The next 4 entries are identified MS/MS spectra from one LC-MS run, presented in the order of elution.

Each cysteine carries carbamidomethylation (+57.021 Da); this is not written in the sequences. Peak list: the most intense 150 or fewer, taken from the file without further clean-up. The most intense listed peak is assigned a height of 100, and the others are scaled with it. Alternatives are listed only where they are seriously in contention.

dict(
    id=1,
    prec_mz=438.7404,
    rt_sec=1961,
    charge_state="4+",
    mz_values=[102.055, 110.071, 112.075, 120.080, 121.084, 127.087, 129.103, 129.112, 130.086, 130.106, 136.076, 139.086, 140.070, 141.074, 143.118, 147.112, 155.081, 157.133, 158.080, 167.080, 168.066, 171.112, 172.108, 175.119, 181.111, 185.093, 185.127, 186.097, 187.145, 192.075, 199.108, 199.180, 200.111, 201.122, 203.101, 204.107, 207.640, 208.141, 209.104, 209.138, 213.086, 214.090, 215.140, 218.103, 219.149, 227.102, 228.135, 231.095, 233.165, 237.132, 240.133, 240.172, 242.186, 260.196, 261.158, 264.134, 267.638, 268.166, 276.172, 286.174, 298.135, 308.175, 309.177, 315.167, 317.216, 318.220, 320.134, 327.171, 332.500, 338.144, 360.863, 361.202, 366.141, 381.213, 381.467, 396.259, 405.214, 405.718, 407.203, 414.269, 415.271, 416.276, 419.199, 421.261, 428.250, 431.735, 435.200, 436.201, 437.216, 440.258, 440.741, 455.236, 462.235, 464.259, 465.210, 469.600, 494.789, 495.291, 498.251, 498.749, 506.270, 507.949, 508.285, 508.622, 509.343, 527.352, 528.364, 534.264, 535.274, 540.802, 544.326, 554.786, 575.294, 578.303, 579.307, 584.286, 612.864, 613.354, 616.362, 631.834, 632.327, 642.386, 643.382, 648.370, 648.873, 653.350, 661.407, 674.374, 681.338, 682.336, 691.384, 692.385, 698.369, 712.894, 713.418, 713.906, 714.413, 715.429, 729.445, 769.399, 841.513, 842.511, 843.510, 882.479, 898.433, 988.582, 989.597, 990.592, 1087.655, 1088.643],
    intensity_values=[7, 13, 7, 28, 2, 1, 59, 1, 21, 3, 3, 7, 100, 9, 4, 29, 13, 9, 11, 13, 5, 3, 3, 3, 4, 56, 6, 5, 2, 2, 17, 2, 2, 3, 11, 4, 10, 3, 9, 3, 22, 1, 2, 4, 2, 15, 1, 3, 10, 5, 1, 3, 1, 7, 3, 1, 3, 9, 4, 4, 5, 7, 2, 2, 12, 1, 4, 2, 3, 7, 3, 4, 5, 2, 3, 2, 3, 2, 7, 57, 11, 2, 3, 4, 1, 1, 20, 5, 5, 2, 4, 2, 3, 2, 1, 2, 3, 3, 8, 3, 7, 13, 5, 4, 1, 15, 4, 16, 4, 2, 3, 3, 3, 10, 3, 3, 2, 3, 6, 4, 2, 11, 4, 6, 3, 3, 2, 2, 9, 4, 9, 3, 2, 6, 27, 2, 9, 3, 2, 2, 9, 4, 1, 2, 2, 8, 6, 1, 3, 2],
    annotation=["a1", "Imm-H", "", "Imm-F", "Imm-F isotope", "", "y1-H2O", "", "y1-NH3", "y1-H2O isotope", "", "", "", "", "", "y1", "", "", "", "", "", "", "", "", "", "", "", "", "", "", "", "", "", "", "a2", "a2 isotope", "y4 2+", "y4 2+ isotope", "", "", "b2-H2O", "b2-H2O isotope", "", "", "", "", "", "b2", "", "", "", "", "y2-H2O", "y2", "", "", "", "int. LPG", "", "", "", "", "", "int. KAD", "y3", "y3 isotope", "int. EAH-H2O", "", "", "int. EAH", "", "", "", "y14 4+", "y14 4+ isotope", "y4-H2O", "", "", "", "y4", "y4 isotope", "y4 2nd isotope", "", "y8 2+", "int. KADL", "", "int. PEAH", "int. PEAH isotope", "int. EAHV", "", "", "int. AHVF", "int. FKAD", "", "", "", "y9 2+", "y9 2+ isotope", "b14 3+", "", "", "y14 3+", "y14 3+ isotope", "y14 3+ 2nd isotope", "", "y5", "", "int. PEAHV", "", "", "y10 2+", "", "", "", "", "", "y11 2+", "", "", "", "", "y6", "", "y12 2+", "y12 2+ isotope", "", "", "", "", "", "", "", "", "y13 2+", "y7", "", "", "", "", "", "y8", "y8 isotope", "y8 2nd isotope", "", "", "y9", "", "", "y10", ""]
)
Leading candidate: ETPEAHVFKADLPGLK - secure
Calculated monoisotopic mass: 1750.9254 Da
Error: +4.1 ppm
Cleavages seen: 14 of 15

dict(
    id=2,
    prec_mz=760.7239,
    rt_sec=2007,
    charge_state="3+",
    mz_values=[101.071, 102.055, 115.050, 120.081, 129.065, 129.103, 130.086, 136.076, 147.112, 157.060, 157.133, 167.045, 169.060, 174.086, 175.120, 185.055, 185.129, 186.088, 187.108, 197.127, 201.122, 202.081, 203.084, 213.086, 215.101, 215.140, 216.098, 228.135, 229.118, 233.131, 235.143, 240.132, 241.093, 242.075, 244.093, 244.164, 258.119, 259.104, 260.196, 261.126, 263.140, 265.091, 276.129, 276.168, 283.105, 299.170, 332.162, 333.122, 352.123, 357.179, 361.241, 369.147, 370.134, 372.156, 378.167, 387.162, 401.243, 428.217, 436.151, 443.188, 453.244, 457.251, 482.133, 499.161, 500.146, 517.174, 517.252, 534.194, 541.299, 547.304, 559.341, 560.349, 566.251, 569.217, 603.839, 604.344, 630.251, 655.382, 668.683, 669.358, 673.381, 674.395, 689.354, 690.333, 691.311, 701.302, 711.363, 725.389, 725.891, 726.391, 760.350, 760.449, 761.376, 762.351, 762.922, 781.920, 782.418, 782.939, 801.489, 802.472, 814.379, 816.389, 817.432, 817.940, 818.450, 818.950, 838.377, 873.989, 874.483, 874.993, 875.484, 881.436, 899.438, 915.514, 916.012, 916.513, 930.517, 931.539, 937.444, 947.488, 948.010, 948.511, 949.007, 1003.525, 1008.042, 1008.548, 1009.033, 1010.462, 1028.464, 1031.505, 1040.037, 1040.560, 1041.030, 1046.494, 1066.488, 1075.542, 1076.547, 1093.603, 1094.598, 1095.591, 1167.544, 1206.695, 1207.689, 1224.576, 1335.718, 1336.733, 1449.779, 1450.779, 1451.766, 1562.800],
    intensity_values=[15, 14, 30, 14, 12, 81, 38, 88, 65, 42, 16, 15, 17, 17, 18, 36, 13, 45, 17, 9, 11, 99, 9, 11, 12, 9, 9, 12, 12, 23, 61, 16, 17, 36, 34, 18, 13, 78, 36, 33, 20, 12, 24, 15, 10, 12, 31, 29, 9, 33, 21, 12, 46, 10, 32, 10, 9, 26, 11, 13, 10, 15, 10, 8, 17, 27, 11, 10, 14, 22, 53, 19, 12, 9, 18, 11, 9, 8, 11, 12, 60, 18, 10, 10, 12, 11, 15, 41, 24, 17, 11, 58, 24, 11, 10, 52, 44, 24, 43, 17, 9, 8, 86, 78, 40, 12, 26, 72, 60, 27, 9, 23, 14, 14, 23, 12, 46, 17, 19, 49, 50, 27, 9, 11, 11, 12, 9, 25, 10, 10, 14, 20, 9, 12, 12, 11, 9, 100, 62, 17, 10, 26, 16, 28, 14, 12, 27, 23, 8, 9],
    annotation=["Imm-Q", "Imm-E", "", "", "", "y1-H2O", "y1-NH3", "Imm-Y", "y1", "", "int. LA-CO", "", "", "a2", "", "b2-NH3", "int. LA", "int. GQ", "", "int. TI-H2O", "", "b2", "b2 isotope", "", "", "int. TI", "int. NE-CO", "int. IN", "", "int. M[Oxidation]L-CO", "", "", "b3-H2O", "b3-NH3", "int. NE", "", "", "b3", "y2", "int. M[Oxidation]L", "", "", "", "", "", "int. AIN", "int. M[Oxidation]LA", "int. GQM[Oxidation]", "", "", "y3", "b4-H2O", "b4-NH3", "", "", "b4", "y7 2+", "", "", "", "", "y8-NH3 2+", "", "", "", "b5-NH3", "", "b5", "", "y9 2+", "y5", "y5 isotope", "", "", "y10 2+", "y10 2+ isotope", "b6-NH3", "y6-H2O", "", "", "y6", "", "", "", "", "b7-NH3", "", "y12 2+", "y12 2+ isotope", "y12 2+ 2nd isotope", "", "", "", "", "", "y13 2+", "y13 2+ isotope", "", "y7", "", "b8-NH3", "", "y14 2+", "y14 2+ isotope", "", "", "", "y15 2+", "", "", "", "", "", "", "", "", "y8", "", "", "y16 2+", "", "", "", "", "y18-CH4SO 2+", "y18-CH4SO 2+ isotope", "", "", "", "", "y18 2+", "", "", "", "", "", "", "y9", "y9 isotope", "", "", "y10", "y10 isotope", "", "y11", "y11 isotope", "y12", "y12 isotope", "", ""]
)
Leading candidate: SNGQM[Oxidation]LAINEIYEKNPTTIK - secure
Calculated monoisotopic mass: 2279.1467 Da
Error: +1.4 ppm
Cleavages seen: 17 of 19

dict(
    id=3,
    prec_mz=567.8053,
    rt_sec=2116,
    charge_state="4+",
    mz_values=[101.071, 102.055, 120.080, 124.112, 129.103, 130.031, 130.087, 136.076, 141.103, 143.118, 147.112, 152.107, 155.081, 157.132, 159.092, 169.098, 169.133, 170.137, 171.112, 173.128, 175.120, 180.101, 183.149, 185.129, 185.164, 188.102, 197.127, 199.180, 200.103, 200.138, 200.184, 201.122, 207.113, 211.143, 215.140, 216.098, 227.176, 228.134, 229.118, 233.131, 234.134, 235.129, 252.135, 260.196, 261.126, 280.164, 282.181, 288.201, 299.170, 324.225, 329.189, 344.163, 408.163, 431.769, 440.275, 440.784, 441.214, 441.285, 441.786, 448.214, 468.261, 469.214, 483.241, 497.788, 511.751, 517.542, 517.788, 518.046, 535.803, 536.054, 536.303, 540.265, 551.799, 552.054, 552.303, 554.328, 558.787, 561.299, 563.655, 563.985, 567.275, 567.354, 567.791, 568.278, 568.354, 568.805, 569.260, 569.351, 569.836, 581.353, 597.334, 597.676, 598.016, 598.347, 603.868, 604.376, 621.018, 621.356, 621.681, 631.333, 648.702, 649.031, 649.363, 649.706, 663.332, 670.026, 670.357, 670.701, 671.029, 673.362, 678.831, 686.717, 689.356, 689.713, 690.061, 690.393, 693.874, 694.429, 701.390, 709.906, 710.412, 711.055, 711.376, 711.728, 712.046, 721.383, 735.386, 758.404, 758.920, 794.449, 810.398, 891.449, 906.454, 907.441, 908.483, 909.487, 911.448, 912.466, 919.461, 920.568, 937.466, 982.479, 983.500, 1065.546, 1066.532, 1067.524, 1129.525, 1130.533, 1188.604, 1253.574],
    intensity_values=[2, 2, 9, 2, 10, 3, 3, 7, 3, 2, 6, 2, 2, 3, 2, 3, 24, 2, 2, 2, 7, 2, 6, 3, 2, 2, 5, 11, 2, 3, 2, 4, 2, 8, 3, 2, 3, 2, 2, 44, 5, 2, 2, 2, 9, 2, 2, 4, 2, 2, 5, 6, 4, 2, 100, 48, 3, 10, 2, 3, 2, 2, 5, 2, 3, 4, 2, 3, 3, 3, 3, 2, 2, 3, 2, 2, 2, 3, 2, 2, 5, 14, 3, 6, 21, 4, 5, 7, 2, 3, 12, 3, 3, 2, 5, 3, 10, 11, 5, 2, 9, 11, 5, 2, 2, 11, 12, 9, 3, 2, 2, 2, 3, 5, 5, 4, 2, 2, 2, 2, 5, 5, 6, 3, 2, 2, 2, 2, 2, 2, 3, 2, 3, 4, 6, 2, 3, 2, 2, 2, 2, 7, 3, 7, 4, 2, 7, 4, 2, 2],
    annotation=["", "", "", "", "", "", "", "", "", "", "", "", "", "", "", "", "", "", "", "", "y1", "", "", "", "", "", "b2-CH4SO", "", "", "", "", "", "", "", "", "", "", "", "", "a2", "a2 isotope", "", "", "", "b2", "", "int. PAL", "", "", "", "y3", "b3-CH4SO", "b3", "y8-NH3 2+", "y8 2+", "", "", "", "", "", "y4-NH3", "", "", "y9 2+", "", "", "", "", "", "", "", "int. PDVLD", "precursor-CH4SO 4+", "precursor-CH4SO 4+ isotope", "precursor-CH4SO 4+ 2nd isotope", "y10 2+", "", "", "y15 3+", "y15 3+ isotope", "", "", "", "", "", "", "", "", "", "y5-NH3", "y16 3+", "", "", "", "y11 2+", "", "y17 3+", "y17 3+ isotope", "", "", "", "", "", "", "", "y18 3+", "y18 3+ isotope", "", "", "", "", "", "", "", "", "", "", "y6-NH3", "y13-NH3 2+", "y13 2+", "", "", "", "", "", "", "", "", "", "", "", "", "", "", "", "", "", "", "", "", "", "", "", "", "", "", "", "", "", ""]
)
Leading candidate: M[Oxidation]IM[Oxidation]ATNRPDVLDPALLRPGR - secure
Calculated monoisotopic mass: 2267.1878 Da
Error: +1.9 ppm
Cleavages seen: 11 of 19

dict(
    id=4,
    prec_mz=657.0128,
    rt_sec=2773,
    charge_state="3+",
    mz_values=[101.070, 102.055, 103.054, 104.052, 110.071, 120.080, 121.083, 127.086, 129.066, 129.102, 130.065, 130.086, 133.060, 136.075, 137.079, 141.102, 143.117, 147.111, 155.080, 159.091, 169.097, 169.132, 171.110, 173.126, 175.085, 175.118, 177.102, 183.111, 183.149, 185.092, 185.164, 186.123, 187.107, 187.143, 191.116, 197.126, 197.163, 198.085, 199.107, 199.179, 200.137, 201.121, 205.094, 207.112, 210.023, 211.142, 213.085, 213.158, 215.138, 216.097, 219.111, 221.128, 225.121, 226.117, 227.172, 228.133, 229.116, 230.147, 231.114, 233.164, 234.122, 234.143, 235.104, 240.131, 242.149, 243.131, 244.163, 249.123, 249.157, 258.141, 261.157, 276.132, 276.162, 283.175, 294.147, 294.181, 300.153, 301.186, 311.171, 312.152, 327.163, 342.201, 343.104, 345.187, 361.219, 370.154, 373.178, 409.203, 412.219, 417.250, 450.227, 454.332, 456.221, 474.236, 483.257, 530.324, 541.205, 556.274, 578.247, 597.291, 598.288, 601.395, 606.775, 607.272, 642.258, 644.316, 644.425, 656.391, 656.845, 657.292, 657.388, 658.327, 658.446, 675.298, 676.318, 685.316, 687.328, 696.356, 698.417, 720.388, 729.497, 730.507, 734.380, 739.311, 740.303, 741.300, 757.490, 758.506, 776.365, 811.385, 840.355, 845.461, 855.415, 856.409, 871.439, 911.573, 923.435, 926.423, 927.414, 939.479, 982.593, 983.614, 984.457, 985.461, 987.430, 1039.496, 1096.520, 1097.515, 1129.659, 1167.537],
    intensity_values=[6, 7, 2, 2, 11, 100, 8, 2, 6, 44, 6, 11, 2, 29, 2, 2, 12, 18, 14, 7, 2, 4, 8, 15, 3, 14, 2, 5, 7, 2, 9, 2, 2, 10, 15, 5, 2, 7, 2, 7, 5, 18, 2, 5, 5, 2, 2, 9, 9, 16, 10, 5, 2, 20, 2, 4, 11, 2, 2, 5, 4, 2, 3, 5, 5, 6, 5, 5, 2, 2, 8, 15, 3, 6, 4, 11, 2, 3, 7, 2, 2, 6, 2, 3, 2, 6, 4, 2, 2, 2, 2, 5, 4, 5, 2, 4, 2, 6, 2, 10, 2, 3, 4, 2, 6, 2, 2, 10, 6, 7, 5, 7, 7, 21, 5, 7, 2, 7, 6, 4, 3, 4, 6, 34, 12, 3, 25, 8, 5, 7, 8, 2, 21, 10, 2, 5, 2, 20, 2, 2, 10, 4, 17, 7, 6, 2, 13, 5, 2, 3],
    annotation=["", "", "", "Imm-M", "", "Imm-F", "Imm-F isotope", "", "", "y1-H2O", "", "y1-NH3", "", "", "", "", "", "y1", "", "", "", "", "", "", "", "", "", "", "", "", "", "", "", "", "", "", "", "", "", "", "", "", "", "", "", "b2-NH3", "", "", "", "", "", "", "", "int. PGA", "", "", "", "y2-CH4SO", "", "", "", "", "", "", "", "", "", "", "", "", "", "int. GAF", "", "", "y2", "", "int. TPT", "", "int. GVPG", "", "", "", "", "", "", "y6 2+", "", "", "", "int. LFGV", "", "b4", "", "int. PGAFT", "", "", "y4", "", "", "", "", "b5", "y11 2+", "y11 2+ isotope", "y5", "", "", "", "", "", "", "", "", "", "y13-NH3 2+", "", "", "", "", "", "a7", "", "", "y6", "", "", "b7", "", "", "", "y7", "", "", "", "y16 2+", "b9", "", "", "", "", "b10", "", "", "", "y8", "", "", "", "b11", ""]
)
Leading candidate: KVILFGVPGAFTPTCSM[Oxidation]K - secure
Calculated monoisotopic mass: 1968.0213 Da
Error: -2.4 ppm
Cleavages seen: 12 of 17
Probable co-eluting peptide: AGSLEGLEFDFK (2+, m/z 656.82): b2 129.066, b3 216.097, y2 294.181, y3 409.203, y4 556.274, y5 685.316, y7 855.415, y8 984.457

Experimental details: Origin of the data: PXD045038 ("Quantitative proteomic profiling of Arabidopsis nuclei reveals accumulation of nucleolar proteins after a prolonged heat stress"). Organism(s): Arabidopsis thaliana. The study asks how heat stress changes the nuclear proteome of Arabidopsis seedlings. Nuclei were isolated from 15-day-old Col-0 seedlings at 22 °C, after 37 °C for 4 h or 24 h, and after 24 h recovery at 22 °C, with three biological replicates each, and analysed by label-free quantification. Sample details: strain: Col-0; material: seedling nuclei; time: 15-day-old seedlings; medium: MS medium with 1% sucrose; extract: nuclear protein extract. Digestion: trypsin. Acquisition instrument: Q Exactive Plus.